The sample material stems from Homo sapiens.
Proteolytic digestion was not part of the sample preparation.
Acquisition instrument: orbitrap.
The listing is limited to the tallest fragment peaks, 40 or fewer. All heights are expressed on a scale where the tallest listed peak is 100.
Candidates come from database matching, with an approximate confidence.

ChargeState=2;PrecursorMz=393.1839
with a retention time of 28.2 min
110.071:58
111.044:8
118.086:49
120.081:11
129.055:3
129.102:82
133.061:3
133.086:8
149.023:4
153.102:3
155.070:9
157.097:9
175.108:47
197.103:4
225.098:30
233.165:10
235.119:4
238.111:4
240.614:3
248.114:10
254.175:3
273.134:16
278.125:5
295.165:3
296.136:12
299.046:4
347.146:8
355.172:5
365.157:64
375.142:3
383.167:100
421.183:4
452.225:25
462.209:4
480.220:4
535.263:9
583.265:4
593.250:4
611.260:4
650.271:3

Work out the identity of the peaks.
118.086 = y1 +V | 175.108 = y2 +G | 225.098 = b2 +HS | 296.136 = b3 +A | 383.167 = b4 +S | 480.220 = b5 +P | 240.614 = b5^2 | 611.260 = b6 +M | 157.097 = y2-H2O | 278.125 = b3-H2O | 365.157 = b4-H2O | 462.209 = b5-H2O | 593.250 = b6-H2O | 650.271 = b7-H2O | 197.103 = a2 | 355.172 = a4 | 452.225 = a5 | 583.265 = a6 | 110.071 = immonium H

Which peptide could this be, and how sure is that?
HSASPMGV
P(correct): 99%